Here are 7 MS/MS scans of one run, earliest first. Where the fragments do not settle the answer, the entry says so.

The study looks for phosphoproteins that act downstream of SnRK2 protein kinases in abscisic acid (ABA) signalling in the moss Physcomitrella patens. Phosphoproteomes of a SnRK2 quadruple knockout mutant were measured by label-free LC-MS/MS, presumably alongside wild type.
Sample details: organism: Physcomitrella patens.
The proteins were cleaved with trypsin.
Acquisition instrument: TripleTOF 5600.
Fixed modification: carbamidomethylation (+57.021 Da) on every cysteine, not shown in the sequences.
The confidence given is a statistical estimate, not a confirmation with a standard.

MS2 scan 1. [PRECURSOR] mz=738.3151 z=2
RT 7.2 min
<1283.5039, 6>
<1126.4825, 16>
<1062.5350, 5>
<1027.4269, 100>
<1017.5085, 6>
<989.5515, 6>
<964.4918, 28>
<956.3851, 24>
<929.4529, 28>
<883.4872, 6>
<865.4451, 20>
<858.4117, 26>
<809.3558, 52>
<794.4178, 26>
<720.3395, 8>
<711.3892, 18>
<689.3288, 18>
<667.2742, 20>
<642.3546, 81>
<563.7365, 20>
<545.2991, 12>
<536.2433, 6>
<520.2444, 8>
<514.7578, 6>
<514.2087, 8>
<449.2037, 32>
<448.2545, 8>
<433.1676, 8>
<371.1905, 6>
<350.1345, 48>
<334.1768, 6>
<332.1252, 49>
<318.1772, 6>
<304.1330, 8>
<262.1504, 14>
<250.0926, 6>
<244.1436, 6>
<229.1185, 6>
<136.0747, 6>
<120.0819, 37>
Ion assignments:
mz,ion
262.1504,y2 +SR
448.2545,y4 +SV
545.2991,y5 +P
642.3546,y6 +P
809.3558,y7 +S(ph)
956.3851,y8 +M(ox)
1027.4269,y9 +A
514.2087,y9++
1126.4825,y10 +V
350.1345,b3 +DSF
449.2037,b4 +V
520.2444,b5 +A
667.2742,b6 +M(ox)
244.1436,y2-H2O
711.3892,y7-H3PO4
858.4117,y8-H3PO4
929.4529,y9-H3PO4
514.7578,y10-H3PO4++
332.1252,b3-H2O
1283.5039,b12-H2O
689.3288,precursor-H3PO4++
334.1768,int SFV
371.1905,int PSVS
120.0819,imm F
Top hit: DSFVAM(ox)S(ph)PPSVSR
Match confidence: 0.99
Calculated monoisotopic mass: 1474.6163 Da
Order not fixed by the main ion series: D1-F3, S10-V11, S12-R13

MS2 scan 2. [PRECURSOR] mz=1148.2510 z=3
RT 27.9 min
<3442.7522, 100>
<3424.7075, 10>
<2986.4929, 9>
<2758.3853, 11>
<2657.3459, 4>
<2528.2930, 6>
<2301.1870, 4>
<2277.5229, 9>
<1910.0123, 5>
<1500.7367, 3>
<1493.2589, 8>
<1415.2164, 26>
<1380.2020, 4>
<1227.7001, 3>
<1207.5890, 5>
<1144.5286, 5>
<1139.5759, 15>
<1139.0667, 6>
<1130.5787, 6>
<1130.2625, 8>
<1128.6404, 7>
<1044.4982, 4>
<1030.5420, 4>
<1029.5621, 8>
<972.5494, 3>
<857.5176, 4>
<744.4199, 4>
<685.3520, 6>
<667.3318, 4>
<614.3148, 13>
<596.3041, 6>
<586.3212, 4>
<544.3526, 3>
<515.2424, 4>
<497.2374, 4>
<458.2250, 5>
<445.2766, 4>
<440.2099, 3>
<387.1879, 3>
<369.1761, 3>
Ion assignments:
mz,ion
445.2766,y4
544.3526,y5 +V
744.4199,y7 +AE
857.5176,y8 +L
972.5494,y9 +D
1029.5621,y10 +G
1128.6404,y11 +V
1227.7001,y12 +V
1910.0123,y19
2528.2930,y24
2657.3459,y25 +E
2758.3853,y26 +T
1415.2164,y27++ +A
1493.2589,y29++ +GV
387.1879,b4
458.2250,b5 +A
515.2424,b6 +G
614.3148,b7 +V
685.3520,b8 +A
1044.4982,b11 +TEE
1207.5890,b24++
369.1761,b4-H2O
440.2099,b5-H2O
497.2374,b6-H2O
596.3041,b7-H2O
667.3318,b8-H2O
586.3212,a7
3442.7522,precursor
Top hit: SLADAGVATEEVNYINAHATSTVVGDLAEVNAIK
Match confidence: 0.99
Calculated monoisotopic mass: 3441.7264 Da
Order not fixed by the main ion series: S1-D4, V12-I15, N16-T22, A28-E29, N31-K34

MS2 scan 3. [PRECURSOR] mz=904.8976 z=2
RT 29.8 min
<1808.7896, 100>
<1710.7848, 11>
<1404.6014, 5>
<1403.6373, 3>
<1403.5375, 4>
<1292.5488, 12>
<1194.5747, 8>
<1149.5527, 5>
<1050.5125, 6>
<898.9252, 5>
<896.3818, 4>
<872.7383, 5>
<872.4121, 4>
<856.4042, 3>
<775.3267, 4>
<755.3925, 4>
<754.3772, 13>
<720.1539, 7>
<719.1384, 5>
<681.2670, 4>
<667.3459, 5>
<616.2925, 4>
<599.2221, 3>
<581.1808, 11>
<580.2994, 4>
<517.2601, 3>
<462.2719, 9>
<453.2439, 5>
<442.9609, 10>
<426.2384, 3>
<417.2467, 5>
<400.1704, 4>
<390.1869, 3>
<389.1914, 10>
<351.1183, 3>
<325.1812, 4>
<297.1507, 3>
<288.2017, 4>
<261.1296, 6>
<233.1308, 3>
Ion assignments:
mz,ion
288.2017,y2 +LR
417.2467,y3 +E
580.2994,y4 +Y
667.3459,y5 +S
754.3772,y6 +S
1292.5488,y11
261.1296,b2 +M(ox)L
389.1914,b3 +Q
775.3267,b7
1050.5125,y9-H3PO4
1194.5747,y11-H3PO4
453.2439,b4-CH4SO
233.1308,a2
896.3818,precursor-NH3++
1808.7896,precursor
Top hit: M(ox)LQQGSNS(ph)LSSYELR
Match confidence: 0.85
Could also be: M(ox)LQQGS(ph)NSLSSYELR (prob. 0.10)
Calculated monoisotopic mass: 1807.7812 Da
Order not fixed by the main ion series: M1-L2, G5-N7, S8-L9, L14-R15

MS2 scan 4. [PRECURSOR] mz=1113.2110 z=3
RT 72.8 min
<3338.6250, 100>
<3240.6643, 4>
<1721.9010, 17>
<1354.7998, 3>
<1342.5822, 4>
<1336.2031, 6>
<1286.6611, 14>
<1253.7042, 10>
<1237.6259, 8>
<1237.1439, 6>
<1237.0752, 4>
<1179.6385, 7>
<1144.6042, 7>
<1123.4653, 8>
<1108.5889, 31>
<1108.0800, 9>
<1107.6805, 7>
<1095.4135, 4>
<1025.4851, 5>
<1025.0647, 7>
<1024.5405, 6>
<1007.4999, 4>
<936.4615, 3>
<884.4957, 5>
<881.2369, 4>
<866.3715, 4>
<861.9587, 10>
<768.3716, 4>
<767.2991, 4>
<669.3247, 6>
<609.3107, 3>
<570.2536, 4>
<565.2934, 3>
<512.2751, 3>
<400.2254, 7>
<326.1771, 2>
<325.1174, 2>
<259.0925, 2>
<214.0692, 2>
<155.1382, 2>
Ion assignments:
mz,ion
400.2254,y3 +PQR
1253.7042,y11
1721.9010,y15
1108.0800,y20++
767.2991,b8
866.3715,b9 +V
1123.4653,b12 +DAA
570.2536,b7-H3PO4
669.3247,b8-H3PO4
1025.4851,b12-H3PO4
Top hit: AAADS(ph)ATVVDAAPAPEVPEEIPAEEISVKPQR
Match confidence: 0.45
Could also be: AAADSAT(ph)VVDAAPAPEVPEEIPAEEISVKPQR (prob. 0.15)

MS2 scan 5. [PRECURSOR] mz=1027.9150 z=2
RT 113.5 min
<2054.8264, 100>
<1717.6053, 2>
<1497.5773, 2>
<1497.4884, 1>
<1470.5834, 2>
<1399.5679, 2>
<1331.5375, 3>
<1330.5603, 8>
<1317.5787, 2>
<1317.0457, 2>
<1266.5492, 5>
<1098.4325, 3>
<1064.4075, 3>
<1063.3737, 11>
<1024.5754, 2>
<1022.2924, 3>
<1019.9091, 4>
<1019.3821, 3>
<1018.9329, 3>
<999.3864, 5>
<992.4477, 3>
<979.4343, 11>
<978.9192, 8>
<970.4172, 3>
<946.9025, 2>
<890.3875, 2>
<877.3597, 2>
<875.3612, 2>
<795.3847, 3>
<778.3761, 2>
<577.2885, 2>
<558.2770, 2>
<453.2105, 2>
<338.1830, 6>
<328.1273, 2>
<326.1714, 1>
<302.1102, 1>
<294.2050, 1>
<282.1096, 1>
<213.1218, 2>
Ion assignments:
mz,ion
338.1830,y2 +YR
453.2105,y3 +D
992.4477,b10
999.3864,y8-CH4SO
1266.5492,y11-CH4SO
1399.5679,y12-H3PO4
875.3612,b9-H2O
978.9192,precursor-H3PO4++
2054.8264,precursor
Top hit: ISSNGVS(ph)PAVSM(ox)NM(ox)DDYR
Match confidence: 0.85
Calculated monoisotopic mass: 2053.8122 Da
Order not fixed by the main ion series: I1-V10, S11-D15, Y17-R18

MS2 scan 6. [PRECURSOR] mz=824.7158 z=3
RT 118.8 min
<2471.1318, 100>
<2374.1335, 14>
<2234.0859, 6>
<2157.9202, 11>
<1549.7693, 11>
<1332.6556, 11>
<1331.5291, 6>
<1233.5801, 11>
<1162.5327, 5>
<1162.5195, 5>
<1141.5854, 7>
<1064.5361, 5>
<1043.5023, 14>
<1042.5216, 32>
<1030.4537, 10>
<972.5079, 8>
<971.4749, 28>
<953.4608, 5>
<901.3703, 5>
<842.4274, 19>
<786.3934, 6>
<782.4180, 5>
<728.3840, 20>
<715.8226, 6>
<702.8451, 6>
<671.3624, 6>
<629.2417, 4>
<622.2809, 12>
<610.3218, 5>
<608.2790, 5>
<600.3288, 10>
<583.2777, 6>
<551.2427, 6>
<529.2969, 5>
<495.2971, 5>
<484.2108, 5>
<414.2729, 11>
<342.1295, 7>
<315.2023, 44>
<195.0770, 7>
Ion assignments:
mz,ion
315.2023,y3 +PAK
414.2729,y4 +V
529.2969,y5 +D
600.3288,y6 +A
671.3624,y7 +A
728.3840,y8 +G
842.4274,y9 +N
971.4749,y10 +E
1042.5216,y11 +A
1141.5854,y12 +V
2234.0859,y23
1331.5291,b13
715.8226,b14++ +V
901.3703,b18++
2157.9202,b22
953.4608,y10-H2O
551.2427,b6-H3PO4
622.2809,b7-H3PO4
1162.5327,b12-H3PO4
1233.5801,b13-H3PO4
1332.6556,b14-H3PO4
342.1295,int PED
Top hit: AS(ph)PPTDAKPEDAAVAENGAADVPAK
Match confidence: 0.75
Could also be: ASPPT(ph)DAKPEDAAVAENGAADVPAK (prob. 0.20)

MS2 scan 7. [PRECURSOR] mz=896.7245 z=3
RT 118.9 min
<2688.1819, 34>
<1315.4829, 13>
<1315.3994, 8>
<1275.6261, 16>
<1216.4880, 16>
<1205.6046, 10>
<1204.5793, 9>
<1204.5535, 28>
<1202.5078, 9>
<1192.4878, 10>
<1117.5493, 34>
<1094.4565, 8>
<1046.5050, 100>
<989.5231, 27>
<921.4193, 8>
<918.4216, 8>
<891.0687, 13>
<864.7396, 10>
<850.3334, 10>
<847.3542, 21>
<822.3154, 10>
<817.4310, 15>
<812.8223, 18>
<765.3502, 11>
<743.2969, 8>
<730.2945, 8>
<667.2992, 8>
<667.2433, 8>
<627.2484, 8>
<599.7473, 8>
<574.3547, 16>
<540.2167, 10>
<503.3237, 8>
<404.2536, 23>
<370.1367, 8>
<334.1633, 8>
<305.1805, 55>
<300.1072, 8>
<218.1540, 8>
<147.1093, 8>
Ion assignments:
mz,ion
218.1540,y2 +AK
305.1805,y3 +S
404.2536,y4 +V
503.3237,y5 +V
574.3547,y6 +A
817.4310,y8 +NE
1046.5050,y11 +GGD
1117.5493,y12 +A
1204.5793,y13 +S
1275.6261,y14 +A
847.3542,b10
765.3502,y17-NH3++
1216.4880,b15-H3PO4
Top hit: GISGAEM(ox)GGAAGS(ph)GDVASAGGDNEAVVSAK
Match confidence: 0.80
Could also be: GIS(ph)GAEM(ox)GGAAGSGDVASAGGDNEAVVSAK (prob. 0.10)